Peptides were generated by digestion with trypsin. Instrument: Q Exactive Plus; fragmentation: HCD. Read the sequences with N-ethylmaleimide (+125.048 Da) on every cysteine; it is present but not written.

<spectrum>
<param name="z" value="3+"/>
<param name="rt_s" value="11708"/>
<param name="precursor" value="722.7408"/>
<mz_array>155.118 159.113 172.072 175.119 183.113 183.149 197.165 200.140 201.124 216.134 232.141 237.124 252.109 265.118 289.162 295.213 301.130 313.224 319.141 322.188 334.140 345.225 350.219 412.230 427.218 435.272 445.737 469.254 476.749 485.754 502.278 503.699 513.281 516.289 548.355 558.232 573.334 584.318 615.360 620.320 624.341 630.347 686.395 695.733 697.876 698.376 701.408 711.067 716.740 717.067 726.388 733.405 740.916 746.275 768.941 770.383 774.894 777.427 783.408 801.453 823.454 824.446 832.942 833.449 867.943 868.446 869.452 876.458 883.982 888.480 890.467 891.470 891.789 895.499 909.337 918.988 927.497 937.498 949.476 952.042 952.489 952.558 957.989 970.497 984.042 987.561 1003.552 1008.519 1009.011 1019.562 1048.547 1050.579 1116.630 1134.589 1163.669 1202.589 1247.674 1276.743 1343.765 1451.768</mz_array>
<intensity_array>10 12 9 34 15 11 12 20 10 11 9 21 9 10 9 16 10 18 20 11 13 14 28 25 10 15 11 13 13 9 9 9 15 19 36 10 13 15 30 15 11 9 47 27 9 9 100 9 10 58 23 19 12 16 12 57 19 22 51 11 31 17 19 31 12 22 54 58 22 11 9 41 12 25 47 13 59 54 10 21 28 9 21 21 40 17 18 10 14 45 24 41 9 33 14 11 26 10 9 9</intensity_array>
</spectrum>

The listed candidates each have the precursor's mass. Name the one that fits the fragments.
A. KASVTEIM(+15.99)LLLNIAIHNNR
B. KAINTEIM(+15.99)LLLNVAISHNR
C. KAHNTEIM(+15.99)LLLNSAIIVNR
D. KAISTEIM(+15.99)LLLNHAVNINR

Which one? D, KAISTEIM(+15.99)LLLNHAVNINR.

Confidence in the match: 0.99
Peak annotations:
175.119  y1
183.113  b2-17
200.140  b2
289.162  y2
295.213  b3-18
313.224  b3
412.230  y7^2
445.737  b8^2
469.254  y8^2
502.278  b9^2
516.289  y4
615.360  y5
630.347  b6
686.395  y6
701.408  prec-64^3
716.740  prec-18^3
717.067  prec-17^3
740.916  b13^2
768.941  y13^2
823.454  y7
824.446  y14-18^2
883.982  y15^2
890.467  b8
895.499  y16-64^2
918.988  y16-17^2
927.497  y16^2
937.498  y8
952.042  y17-64^2
984.042  y17^2
987.561  y18-64^2
1003.552  b9
1019.562  y18^2
1050.579  y9
1116.630  b10
1163.669  y10
1276.743  y11
1343.765  b12
Probably co-isolated: NHSYEDYPITDVLQM(+15.99)IGR (3+), giving y2 232.141, b2 252.109, y3 345.225, y5 620.320, y6 733.405, b6 746.275, b7 909.337, y9 1048.547